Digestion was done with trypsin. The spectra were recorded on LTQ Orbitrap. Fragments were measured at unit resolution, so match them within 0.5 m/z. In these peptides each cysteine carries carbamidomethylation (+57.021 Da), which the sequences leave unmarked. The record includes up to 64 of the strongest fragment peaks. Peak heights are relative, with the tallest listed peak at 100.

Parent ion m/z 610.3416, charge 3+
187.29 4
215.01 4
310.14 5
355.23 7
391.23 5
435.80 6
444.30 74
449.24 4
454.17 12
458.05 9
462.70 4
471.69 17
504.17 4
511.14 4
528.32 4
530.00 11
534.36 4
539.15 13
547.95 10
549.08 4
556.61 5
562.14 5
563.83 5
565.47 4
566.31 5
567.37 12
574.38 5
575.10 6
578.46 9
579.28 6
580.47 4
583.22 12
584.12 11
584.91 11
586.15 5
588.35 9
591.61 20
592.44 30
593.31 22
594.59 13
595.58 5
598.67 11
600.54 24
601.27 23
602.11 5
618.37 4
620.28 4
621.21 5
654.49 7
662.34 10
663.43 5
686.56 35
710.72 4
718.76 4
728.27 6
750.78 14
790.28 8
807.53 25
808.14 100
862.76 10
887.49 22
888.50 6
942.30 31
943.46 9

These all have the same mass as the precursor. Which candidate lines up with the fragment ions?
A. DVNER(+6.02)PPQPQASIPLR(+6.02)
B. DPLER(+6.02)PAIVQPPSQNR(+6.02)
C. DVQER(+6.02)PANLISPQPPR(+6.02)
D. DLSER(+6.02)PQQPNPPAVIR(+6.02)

DVNER(+6.02)PPQPQASIPLR(+6.02) (A).

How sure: 99%
Labelled peaks:
391.23	y3
504.17	y4
662.34	y6
790.28	y7
887.49	y8
444.30	y8^2+
686.56	y12^2+
750.78	y13^2+
808.14	y14^2+
539.15	y14^3+
215.01	b2
458.05	b4
620.28	b5
942.30	b8
471.69	b8^2+
547.95	y10-18^2+
888.50	y8 13C
943.46	b8 13C